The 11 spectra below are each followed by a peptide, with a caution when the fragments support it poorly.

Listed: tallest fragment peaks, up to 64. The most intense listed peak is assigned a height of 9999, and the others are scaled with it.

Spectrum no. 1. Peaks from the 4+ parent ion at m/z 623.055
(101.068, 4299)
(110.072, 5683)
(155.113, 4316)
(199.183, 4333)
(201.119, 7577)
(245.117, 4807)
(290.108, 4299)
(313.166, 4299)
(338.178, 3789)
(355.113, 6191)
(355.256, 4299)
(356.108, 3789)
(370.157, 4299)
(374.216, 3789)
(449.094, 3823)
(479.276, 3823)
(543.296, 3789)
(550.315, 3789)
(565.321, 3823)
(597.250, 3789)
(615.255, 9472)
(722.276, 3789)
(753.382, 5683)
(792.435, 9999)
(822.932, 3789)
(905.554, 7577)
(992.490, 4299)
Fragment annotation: [(338.178, "y2 +YR"), (905.554, "y7"), (565.321, "y9²⁺ +SH"), (615.255, "b5"), (356.108, "b3-NH3"), (597.250, "b5-H2O"), (110.072, "H immonium")]
Assignment: QEDLEAC[Carbamidomethyl]C[Carbamidomethyl]QLLSHILEVLYR
Probability correct: 60%
Also possible: none found

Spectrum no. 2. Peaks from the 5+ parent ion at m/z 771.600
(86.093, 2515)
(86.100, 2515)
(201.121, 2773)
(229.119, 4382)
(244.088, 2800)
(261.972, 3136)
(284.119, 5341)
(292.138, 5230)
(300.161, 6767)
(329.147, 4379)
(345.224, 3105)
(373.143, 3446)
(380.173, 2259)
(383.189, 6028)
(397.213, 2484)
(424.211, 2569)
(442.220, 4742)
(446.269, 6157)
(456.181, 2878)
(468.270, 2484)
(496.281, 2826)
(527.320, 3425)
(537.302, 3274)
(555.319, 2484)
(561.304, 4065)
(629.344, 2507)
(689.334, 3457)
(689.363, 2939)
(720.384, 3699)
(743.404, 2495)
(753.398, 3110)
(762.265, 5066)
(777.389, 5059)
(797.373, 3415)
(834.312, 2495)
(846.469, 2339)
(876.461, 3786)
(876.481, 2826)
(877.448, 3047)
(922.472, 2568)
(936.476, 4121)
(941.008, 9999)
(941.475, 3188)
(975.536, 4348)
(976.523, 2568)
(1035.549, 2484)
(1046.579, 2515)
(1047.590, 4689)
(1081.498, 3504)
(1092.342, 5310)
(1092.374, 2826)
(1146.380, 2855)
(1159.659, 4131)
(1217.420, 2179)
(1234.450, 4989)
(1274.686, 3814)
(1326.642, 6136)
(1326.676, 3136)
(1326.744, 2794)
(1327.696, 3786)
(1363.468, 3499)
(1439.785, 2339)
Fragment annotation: [(446.269, "y4"), (936.476, "y8"), (1035.549, "y9 +V"), (1326.676, "y12 +PGH"), (1439.785, "y13 +L"), (720.384, "y13²⁺"), (941.008, "y18²⁺"), (777.389, "b6"), (876.461, "b7 +V"), (975.536, "b8 +V"), (1046.579, "b9 +A"), (1159.659, "b10 +I"), (1274.686, "b11 +D"), (629.344, "b11-NH3²⁺"), (922.472, "b17-NH3²⁺"), (300.161, "int. AID"), (329.147, "int. QEA"), (555.319, "int. PGSSLL")]
Assignment: KYQQQTVVAIDLAGDETIPGSSLLPGHVQAYQEAVK
Probability correct: 90%
Also possible: none found
Chemical formula: C171H273N45O56
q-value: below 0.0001
Species: Homo sapiens
Order not shown by the fragments: K1-T6, L12-I18, P19-L23, P25-H27, Q29-Q32, E33-K36

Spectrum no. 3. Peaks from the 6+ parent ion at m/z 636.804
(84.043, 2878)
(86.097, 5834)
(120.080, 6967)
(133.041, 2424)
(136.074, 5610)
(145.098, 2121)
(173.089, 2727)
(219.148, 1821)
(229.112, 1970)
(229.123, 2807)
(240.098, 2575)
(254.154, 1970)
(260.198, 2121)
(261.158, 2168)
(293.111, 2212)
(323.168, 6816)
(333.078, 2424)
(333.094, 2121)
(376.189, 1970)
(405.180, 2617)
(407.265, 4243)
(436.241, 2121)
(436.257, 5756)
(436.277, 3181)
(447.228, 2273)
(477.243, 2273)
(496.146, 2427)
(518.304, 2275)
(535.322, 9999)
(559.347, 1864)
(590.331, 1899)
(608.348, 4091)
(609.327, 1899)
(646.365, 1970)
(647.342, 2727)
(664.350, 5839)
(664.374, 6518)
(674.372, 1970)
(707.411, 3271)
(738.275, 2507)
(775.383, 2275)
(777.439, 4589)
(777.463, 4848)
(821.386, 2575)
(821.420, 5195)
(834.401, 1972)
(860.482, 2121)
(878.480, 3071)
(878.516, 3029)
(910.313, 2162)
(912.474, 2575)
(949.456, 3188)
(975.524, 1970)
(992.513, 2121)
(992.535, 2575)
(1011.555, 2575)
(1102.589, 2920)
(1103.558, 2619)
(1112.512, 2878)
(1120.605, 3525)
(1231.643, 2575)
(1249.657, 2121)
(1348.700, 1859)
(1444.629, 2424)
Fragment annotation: [(260.198, "y2 +LK"), (407.265, "y3 +F"), (664.374, "y5 +QE"), (777.439, "y6 +L"), (878.516, "y7 +T"), (992.535, "y8 +N"), (1120.605, "y9 +Q"), (1249.657, "y10 +E"), (1348.700, "y11 +V"), (173.089, "b2 +AT"), (608.348, "b6"), (707.411, "b7 +V"), (878.480, "b9 +NG"), (1444.629, "b13"), (518.304, "y4-H2O"), (646.365, "y5-H2O"), (647.342, "y5-NH3"), (860.482, "y7-H2O"), (975.524, "y8-NH3"), (1102.589, "y9-H2O"), (1231.643, "y10-H2O"), (477.243, "b5-H2O"), (590.331, "b6-H2O"), (1103.558, "b11-H2O"), (145.098, "a2"), (261.158, "int. LF"), (376.189, "int. FVE"), (405.180, "int. QEF"), (436.257, "int. PPQI"), (447.228, "int. FVEA"), (535.322, "int. PPQIV"), (86.097, "L/I immonium"), (120.080, "F immonium"), (136.074, "Y immonium")]
Assignment: ATPPQIVNGDQYC[Carbamidomethyl]GDYELFVEAVEQNTLQEFLK
Probability correct: 90%
Also possible: none found
Chemical formula: C170H255N41O57S
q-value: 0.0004
Species: Homo sapiens
Order not shown by the fragments: A1-T2, P3-I6, N8-G9, D10-C13, G14-A22, Q29-E30, L32-K33

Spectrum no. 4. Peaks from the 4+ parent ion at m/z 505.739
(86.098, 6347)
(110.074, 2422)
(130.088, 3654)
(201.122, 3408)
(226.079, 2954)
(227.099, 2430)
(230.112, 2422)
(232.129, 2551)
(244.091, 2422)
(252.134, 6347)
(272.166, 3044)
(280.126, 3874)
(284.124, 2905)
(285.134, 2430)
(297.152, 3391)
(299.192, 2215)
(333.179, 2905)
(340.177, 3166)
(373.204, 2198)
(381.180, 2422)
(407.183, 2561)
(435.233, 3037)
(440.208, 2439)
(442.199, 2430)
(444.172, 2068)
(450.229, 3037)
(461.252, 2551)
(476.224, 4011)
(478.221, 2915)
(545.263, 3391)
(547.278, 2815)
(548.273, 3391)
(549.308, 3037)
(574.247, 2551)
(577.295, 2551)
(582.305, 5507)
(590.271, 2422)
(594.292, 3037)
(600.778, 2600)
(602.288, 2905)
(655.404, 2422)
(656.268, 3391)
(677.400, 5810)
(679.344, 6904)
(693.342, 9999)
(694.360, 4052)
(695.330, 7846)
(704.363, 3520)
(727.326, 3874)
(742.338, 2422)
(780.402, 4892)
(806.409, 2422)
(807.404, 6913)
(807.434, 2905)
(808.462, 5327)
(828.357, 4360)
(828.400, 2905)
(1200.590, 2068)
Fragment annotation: [(333.179, "y3 +GEK"), (590.271, "y5 +QE"), (727.326, "y6 +H"), (828.400, "y7 +T"), (1200.590, "y10 +VC[Carbamidomethyl]I"), (600.778, "y10²⁺"), (476.224, "y12³⁺ +PE"), (742.338, "y13²⁺ +G"), (244.091, "b2 +EN"), (440.208, "b4 +VP"), (594.292, "b6 +PG"), (130.088, "y1-NH3"), (226.079, "b2-H2O"), (252.134, "int. PPG"), (284.124, "int. GPE"), (444.172, "int. QEGE"), (577.295, "int. PPGPEV"), (86.098, "L/I immonium"), (110.074, "H immonium")]
Assignment: ENVPPGPEVC[Carbamidomethyl]ITHQEGEK
Probability correct: 99%
Also possible: none found
Chemical formula: C85H134N24O31S
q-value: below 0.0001
Species: Homo sapiens
Order not shown by the fragments: E1-N2, V3-P4, P7-E8, V9-I11, Q14-E15, G16-K18

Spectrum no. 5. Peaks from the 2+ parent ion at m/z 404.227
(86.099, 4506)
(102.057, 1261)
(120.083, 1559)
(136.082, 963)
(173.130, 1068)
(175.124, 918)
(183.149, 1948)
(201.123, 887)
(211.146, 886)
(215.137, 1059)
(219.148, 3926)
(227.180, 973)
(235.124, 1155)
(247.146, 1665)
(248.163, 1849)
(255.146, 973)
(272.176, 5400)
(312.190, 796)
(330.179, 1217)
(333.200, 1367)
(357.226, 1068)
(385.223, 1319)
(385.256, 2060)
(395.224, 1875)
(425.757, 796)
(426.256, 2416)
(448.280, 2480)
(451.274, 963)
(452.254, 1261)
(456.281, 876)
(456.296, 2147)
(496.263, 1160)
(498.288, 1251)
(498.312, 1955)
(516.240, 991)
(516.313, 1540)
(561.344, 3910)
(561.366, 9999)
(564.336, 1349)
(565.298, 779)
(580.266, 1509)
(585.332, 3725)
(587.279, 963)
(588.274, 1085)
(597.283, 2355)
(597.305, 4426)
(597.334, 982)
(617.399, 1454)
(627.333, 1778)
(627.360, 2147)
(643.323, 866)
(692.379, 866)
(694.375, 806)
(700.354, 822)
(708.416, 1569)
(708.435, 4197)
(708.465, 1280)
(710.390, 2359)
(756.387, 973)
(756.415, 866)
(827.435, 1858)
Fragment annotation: [(272.176, "y2 +PR"), (496.263, "y4 +SH"), (694.375, "y6 +TP"), (215.137, "b2 +LT"), (312.190, "b3 +P"), (255.146, "y2-NH3"), (395.224, "p-H2O²⁺"), (86.099, "L/I immonium")]
Assignment: LTPSHPR
Probability correct: 90%
Also possible: none found
Chemical formula: C35H58N12O10
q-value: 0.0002
Species: Homo sapiens
Order not shown by the fragments: S4-H5, P6-R7

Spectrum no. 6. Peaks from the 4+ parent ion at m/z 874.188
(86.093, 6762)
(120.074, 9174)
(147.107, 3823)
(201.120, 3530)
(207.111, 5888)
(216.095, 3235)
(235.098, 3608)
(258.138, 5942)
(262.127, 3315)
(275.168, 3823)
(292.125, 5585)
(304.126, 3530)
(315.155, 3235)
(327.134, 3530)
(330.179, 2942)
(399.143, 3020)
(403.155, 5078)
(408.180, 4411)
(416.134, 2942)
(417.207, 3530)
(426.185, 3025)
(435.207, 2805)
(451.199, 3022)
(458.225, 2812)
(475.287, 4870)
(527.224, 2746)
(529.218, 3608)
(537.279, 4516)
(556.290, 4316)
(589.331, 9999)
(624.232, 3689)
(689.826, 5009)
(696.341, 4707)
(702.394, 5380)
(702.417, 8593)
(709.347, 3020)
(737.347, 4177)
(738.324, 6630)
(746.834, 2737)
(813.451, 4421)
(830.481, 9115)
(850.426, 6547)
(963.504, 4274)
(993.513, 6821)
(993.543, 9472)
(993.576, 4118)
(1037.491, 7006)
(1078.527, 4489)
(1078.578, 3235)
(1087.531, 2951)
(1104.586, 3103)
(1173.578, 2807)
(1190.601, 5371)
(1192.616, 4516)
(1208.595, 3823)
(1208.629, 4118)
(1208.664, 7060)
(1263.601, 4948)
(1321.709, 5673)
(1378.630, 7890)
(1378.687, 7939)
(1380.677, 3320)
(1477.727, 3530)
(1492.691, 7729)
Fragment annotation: [(275.168, "y2 +QK"), (475.287, "y4 +SI"), (589.331, "y5 +N"), (702.417, "y6 +L"), (830.481, "y7 +Q"), (993.543, "y8 +Y"), (1208.629, "y10 +SQ"), (1321.709, "y11 +L"), (696.341, "b6"), (1037.491, "b18²⁺"), (813.451, "y7-NH3"), (1104.586, "y9-NH3"), (1190.601, "y10-H2O"), (451.199, "b4-H2O"), (1078.527, "b19-NH3²⁺"), (207.111, "a2"), (399.143, "int. C[Carbamidomethyl]TH")]
Assignment: FSFSLNPQC[Carbamidomethyl]THIILDNADVLSQYQLNSIQK
Probability correct: 90%
Also possible: none found
Chemical formula: C155H241N41O49S
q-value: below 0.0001
Species: Homo sapiens
Order not shown by the fragments: F1-N6, P7-D18, S21-Q22, S27-I28, Q29-K30

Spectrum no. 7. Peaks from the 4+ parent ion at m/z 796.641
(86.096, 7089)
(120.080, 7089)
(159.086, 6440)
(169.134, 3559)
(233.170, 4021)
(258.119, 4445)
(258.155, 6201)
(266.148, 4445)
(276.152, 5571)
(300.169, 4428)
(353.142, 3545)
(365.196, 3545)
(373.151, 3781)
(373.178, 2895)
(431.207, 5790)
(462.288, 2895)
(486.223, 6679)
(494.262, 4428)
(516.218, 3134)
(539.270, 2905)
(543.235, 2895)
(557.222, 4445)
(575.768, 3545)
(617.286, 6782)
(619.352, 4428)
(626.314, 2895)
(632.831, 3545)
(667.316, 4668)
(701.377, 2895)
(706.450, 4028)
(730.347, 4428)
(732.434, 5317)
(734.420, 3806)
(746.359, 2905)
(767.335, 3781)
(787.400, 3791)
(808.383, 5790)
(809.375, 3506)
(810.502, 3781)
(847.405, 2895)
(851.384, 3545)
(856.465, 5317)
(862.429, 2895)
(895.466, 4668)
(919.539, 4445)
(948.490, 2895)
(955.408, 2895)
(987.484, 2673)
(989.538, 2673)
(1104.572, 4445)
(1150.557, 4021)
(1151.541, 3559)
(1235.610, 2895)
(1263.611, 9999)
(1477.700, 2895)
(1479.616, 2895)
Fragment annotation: [(276.152, "y2 +EK"), (619.352, "y5 +MLV"), (732.434, "y6 +L"), (989.538, "y8 +AW"), (1104.572, "y9 +D"), (948.490, "b9"), (1150.557, "b11 +SD"), (575.768, "b11²⁺"), (1263.611, "b12 +L"), (494.262, "b5-H2O"), (808.383, "b16-H2O²⁺"), (169.134, "a2"), (373.151, "int. DAW"), (431.207, "int. WLM"), (557.222, "int. PDGTGE"), (86.096, "L/I immonium"), (120.080, "F immonium")]
Assignment: VPVSEGLEHSDLPDGTGEFLDAWLMLVEK
Probability correct: 90%
Also possible: none found
Chemical formula: C143H219N33O47S
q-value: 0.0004
Species: Homo sapiens
Order not shown by the fragments: V1-H9, S10-D11, P13-L20, A22-W23, M25-V27, E28-K29

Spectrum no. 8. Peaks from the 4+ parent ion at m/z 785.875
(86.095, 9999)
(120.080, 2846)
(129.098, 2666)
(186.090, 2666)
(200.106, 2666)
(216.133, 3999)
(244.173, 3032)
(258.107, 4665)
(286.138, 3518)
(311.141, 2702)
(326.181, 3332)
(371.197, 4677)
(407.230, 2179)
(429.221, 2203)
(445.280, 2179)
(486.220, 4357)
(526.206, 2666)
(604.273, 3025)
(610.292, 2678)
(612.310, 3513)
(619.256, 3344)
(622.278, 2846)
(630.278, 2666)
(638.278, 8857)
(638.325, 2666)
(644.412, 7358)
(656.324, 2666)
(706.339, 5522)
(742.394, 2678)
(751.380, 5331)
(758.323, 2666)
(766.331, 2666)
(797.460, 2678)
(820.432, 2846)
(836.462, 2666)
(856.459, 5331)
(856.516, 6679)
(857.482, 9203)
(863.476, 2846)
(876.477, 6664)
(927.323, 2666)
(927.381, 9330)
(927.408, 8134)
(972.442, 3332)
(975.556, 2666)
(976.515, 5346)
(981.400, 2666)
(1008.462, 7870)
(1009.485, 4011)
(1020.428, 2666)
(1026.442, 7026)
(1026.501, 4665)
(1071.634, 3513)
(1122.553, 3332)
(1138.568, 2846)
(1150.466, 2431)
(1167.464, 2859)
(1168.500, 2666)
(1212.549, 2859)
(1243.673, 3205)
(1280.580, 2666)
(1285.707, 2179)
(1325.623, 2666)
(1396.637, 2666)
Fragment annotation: [(407.230, "y3 +YPK"), (927.381, "y8"), (1026.442, "y9 +V"), (1212.549, "y10 +W"), (1325.623, "y11 +I"), (1396.637, "y12 +A"), (1020.428, "b10"), (1008.462, "y9-H2O"), (258.107, "b3-H2O"), (486.220, "b5-H2O"), (656.324, "b7-H2O"), (286.138, "int. VEG"), (86.095, "L/I immonium")]
Assignment: TSSVEGLC[Carbamidomethyl]EGIGAGLVDVAIWVGTC[Carbamidomethyl]SDYPK
Probability correct: 60%
Also possible: none found

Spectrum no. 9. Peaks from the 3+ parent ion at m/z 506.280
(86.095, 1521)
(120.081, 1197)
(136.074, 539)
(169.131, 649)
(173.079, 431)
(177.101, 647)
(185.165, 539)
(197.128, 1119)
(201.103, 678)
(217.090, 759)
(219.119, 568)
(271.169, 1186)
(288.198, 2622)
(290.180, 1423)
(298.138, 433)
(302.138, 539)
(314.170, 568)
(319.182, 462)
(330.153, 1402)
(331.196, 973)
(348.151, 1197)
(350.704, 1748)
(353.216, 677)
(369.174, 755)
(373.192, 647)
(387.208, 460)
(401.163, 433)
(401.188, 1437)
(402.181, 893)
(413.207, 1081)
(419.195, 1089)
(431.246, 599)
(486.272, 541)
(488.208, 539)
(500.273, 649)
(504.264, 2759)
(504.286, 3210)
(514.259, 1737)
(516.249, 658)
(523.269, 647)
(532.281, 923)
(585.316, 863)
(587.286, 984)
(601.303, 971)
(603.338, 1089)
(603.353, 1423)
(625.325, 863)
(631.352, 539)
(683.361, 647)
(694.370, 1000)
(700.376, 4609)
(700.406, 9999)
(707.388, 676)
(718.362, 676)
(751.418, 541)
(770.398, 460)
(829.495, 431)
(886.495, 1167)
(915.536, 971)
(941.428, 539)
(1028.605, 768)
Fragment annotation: [(288.198, "y2 +IR"), (504.286, "y4 +SE"), (603.353, "y5 +V"), (700.406, "y6 +P"), (350.704, "y6²⁺"), (886.495, "y8 +SV"), (348.151, "b3 +EAF"), (419.195, "b4 +A"), (532.281, "b5 +I"), (631.352, "b6 +V"), (486.272, "y4-H2O"), (683.361, "y6-NH3"), (330.153, "b3-H2O"), (401.188, "b4-H2O"), (514.259, "b5-H2O"), (700.376, "b7-H2O"), (500.273, "p-H2O³⁺"), (197.128, "int. VP"), (413.207, "int. PVSE"), (86.095, "L/I immonium"), (120.081, "F immonium")]
Assignment: EAFAIVSVPVSEIR
Probability correct: 99%
Also possible: none found
Chemical formula: C69H113N17O21
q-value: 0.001
Species: Homo sapiens
Order not shown by the fragments: E1-F3, S7-V8, S11-E12, I13-R14

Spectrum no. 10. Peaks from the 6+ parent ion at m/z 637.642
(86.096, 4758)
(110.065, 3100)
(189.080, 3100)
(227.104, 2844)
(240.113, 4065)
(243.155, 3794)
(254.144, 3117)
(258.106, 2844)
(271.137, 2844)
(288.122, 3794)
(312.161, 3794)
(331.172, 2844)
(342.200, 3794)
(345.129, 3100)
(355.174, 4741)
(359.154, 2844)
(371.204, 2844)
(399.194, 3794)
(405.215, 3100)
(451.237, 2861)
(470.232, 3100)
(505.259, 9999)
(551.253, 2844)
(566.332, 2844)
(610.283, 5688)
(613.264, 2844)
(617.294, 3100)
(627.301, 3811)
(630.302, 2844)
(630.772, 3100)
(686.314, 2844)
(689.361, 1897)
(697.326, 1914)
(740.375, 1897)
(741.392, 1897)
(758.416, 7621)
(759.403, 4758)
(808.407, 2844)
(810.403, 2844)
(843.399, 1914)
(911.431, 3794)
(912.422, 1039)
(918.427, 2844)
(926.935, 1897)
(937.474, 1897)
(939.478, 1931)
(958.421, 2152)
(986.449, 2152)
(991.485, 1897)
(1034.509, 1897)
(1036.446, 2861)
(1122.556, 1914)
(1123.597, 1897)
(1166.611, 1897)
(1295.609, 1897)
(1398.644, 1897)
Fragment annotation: [(505.259, "y5"), (331.172, "y7²⁺ +GV"), (758.416, "y8 +P"), (918.427, "y9 +C[Carbamidomethyl]"), (1398.644, "y13"), (926.935, "y17²⁺"), (271.137, "b3 +VGN"), (627.301, "b6 +VQE"), (740.375, "b7 +L"), (741.392, "y8-NH3"), (610.283, "b6-NH3"), (810.403, "b8-NH3"), (258.106, "int. DAA"), (342.200, "int. VLE"), (359.154, "int. TDAA"), (399.194, "int. GNVQ"), (86.096, "L/I immonium")]
Assignment: VGNVQELSELSEQVLETLHDAMHETLC[Carbamidomethyl]PGVTDAAK
Probability correct: 60%
Also possible: none found

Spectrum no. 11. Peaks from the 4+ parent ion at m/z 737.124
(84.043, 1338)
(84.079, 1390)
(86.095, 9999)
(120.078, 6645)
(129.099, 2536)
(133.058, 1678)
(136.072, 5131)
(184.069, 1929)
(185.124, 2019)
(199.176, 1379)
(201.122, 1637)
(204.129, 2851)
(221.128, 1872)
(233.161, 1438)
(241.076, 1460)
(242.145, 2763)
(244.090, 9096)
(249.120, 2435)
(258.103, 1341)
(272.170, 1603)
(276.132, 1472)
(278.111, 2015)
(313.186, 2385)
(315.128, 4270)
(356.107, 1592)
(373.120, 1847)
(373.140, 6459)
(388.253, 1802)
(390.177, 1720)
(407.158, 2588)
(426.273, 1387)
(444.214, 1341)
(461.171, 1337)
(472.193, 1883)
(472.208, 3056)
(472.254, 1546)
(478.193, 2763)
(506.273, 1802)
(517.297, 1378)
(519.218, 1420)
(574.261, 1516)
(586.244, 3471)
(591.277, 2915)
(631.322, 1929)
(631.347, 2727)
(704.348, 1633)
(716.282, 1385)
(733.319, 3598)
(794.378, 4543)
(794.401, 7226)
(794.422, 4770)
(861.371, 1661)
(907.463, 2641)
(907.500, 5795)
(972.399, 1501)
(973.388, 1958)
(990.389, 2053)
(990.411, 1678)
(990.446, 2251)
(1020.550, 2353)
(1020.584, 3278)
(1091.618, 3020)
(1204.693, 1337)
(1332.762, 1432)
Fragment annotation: [(388.253, "y4"), (517.297, "y5 +E"), (631.347, "y6 +N"), (794.401, "y7 +Y"), (907.500, "y8 +I"), (1020.584, "y9 +L"), (1091.618, "y10 +A"), (1204.693, "y11 +L"), (1332.762, "y13 +GA"), (244.090, "b2 +DQ"), (373.140, "b3 +E"), (472.208, "b4 +V"), (586.244, "b5 +N"), (733.319, "b6 +F"), (861.371, "b7 +Q"), (990.411, "b8 +E"), (356.107, "b3-NH3"), (716.282, "b6-NH3"), (972.399, "b8-H2O"), (973.388, "b8-NH3"), (201.122, "int. VT"), (313.186, "int. GALA"), (315.128, "int. NEA"), (390.177, "int. NFQ"), (407.158, "int. YNE"), (478.193, "int. YNEA"), (519.218, "int. NFQE"), (86.095, "L/I immonium")]
Assignment: DQEVNFQEYVTFLGALALIYNEALKG
Probability correct: 99%
Also possible: none found
Chemical formula: C136H205N31O42
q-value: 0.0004
Species: Homo sapiens
Order not shown by the fragments: D1-Q2, Y9-L13, G14-A15, A23-G26

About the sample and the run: Sample from Homo sapiens. Deep one-shot shotgun proteome profiling of an adult human dermal fibroblast cell line using a two-meter monolithic silica C18 capillary column without prefractionation. Triplicate measurements were merged to build a customised protein database for a project on iPS cells. The enzyme used for digestion was trypsin. Note that the instrument was TripleTOF 5600.